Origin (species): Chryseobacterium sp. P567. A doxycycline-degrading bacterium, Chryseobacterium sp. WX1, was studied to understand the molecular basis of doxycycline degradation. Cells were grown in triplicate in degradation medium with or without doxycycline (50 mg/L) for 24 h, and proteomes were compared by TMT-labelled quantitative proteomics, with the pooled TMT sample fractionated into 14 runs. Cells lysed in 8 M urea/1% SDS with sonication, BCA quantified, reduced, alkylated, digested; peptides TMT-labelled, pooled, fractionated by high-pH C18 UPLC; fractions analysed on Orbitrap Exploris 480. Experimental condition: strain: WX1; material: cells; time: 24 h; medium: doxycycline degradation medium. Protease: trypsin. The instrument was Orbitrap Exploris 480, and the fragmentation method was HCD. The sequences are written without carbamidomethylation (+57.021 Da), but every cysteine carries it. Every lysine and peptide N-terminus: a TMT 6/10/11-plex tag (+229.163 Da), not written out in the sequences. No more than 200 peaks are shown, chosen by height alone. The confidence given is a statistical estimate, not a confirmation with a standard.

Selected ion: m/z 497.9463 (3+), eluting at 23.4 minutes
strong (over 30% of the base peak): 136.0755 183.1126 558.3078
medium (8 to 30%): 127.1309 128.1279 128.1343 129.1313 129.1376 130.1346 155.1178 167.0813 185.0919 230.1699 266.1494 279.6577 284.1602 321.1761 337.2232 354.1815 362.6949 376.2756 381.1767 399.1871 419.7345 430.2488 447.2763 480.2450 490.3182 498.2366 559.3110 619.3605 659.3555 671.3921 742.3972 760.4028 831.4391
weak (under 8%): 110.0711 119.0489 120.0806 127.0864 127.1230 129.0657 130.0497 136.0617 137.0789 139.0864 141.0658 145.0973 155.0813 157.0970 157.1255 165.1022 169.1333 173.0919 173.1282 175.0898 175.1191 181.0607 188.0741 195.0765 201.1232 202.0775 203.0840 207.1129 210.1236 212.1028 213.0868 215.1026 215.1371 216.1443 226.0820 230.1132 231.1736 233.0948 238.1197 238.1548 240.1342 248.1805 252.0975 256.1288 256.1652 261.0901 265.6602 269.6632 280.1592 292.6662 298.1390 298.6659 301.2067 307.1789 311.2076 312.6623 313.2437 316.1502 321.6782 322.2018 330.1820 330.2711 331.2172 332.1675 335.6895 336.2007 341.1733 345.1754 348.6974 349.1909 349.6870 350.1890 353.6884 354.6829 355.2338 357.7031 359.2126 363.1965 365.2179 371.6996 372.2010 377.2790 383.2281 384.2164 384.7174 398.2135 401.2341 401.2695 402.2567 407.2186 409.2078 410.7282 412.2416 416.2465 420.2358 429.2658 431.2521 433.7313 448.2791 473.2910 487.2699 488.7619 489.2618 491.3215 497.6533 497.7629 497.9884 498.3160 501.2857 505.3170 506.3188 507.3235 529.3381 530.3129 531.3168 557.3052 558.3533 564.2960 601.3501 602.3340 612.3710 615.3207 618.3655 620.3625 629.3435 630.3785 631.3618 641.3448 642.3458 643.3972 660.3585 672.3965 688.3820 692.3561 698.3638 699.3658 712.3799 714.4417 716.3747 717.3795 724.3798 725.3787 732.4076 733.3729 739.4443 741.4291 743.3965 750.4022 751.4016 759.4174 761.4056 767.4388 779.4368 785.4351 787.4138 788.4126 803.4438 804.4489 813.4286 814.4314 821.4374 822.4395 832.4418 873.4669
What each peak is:
558.31  b3
490.32  y2
671.39  b4
619.36  y3
230.17  intact tag
376.28  y1
559.31  b3 isotope
128.13  reporter ion
128.13  reporter ion
127.13  reporter ion
129.13  reporter ion
130.13  reporter ion
129.14  reporter ion
530.31  a3
429.27  b2
750.40  y4
601.35  y3-H2O
821.44  y5
672.40  b4 isotope
301.21  b1
643.40  a4
473.29  y2-NH3
620.36  y3 isotope
873.47  b6
602.33  y3-NH3
491.32  y2 isotope
377.28  y1 isotope
751.40  y4 isotope
531.32  a3 isotope
412.24  b2-NH3
127.12  reporter ion
822.44  y5 isotope
733.37  y4-NH3
231.17  intact tag isotope
401.27  a2
Best candidate: AQEIAMENK
P(correct): 99%
Modified residues: only the fixed ones
Monoisotopic mass: 1490.8169 Da
Mass error: +0.1 ppm
Share of listed intensity explained: 26%
Backbone bonds with an ion: 8 of 8
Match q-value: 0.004
Neutral mass: 1490.817 Da